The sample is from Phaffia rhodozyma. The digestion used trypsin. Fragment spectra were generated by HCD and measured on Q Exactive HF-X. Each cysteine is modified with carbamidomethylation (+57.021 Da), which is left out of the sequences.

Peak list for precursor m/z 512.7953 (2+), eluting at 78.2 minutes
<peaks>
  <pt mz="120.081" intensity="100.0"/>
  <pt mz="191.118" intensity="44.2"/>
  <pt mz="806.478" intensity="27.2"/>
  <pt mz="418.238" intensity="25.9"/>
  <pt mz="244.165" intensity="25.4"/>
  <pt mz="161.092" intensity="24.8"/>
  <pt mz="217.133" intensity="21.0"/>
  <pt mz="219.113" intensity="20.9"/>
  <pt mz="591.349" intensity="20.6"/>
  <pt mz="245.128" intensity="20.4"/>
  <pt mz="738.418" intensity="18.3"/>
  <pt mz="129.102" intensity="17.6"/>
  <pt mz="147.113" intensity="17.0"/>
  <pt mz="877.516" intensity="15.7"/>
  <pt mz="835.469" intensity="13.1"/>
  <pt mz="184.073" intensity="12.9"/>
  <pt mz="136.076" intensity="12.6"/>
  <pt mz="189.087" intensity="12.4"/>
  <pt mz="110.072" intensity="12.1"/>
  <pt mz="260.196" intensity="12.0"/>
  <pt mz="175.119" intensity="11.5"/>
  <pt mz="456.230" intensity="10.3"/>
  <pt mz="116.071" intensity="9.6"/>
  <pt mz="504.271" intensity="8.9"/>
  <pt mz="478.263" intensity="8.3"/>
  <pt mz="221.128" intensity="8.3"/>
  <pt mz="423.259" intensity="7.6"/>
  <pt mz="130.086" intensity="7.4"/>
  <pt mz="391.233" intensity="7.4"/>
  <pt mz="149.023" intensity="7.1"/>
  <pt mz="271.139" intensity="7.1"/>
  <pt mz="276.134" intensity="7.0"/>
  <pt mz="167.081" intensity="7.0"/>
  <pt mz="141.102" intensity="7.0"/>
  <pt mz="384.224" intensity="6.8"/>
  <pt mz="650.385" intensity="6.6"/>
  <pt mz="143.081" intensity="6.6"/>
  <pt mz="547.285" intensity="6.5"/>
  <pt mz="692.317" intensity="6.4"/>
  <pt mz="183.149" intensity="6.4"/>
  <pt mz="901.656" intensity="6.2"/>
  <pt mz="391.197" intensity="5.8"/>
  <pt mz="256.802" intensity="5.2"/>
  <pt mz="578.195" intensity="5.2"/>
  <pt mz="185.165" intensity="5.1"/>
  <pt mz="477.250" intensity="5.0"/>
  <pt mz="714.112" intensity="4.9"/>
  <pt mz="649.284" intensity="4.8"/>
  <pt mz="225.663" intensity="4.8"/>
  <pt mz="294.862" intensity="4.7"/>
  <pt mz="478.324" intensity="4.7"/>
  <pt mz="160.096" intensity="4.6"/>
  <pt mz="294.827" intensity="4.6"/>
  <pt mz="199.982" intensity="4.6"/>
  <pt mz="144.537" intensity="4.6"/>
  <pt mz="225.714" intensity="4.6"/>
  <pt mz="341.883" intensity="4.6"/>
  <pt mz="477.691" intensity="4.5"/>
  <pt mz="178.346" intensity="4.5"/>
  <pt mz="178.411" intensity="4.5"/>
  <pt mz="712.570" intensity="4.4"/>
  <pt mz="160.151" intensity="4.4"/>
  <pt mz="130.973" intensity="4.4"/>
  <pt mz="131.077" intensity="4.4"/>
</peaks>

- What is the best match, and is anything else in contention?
  * FAGVNLYIK: firm

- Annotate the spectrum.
  120.081  Imm-F
191.118  a2
806.478  y7
219.113  b2
129.102  y1-H2O
147.113  y1
877.516  y8
136.076  Imm-Y
260.196  y2
423.259  y3
130.086  y1-NH3
271.139  int GVN
276.134  b3
384.224  int GVNL
650.385  y5
391.197  int NLY

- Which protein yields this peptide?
  Polyadenylate-binding protein (A0A0F7SJR2), residues 303 to 311.

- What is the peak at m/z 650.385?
  It is y5 at m/z 650.385: the last 5 residues (NLYIK), charge 1+.